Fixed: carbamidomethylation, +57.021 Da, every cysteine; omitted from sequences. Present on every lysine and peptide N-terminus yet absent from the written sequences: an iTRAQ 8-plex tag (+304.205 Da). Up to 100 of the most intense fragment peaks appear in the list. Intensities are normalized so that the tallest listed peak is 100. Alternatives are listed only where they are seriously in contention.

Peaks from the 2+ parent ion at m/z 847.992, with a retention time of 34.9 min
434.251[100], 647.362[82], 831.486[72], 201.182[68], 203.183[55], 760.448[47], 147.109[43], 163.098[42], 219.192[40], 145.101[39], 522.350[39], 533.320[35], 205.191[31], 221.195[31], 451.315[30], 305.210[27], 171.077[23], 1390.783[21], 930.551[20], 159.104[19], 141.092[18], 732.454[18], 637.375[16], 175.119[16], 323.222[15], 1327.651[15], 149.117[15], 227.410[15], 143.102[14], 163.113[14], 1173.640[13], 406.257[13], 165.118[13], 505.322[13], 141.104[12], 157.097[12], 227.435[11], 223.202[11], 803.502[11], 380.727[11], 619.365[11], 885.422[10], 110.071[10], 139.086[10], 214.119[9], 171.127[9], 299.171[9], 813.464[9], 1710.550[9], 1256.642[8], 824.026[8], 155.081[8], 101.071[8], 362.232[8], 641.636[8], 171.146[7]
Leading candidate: EVNLAVQDAK
Confidence in the match: secure
Alternative assignments: none found
Theoretical neutral mass: 1693.9824 Da; Intensity explained: 44%; Cleavages seen: 9 of 9; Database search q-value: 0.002; Protein match: 4-trimethylaminobutyraldehyde dehydrogenase (ALDH9A1, A0A8C2QRR7); Protein positions: 76-85; Organism: Capra hircus; Neutral mass: 1693.969 Da
Ion assignments: 451.32: y1+, 522.35: y2+, 637.38: y3+, 434.25: b1+, 533.32: b2+, 647.36: b3+, 760.45: b4+, 831.49: b5+, 930.55: b6+, 1173.64: b8+, 813.46: b5-H2O+, 406.26: a1+, 505.32: a2+, 619.37: a3+, 732.45: a4+, 299.17: internal-NLA, 101.07: immonium Q, 305.21: tag ion

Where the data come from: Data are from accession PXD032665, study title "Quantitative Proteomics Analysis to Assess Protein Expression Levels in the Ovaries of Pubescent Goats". The sample derives from Capra hircus. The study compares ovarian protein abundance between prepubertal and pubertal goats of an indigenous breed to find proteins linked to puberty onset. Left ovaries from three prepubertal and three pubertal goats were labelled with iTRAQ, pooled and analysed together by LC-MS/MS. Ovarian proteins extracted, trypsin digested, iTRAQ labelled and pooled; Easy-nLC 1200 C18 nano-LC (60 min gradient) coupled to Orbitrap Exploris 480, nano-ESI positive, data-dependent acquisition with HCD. Recorded for this sample: strain: Anhui white goat; material: ovary; itraq mix: prepubertal and pubertal ovaries. Proteins were proteolysed with trypsin.